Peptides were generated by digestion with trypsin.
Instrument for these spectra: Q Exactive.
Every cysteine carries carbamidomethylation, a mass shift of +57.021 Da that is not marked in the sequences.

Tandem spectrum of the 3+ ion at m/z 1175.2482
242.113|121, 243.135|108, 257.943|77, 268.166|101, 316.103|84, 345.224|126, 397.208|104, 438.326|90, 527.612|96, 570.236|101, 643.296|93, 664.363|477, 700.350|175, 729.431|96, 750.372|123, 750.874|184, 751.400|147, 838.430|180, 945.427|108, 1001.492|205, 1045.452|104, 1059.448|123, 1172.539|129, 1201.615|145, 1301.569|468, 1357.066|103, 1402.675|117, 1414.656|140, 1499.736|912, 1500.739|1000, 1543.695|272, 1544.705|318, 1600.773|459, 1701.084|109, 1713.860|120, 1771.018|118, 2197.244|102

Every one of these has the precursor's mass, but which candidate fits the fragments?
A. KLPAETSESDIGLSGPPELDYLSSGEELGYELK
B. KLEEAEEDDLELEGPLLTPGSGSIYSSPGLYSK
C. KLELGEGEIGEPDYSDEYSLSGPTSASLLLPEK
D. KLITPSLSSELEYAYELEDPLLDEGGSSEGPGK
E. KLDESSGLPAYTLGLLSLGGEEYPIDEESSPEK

B, peptide KLEEAEEDDLELEGPLLTPGSGSIYSSPGLYSK.

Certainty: firm, 99%
Annotation: 397.208 -> y3, 664.363 -> y6, 751.400 -> y7, 838.430 -> y8, 1001.492 -> y9, 1201.615 -> y11, 1402.675 -> y14, 1499.736 -> y15, 750.372 -> y15^2, 1600.773 -> y16, 1713.860 -> y17, 700.350 -> b6, 1059.448 -> b9, 1172.539 -> b10, 1301.569 -> b11, 1414.656 -> b12, 1543.695 -> b13, 242.113 -> int PGS, 243.135 -> int LE, 268.166 -> int GPL, 750.874 -> y15^2+i, 1500.739 -> y15+i, 1544.705 -> b13+i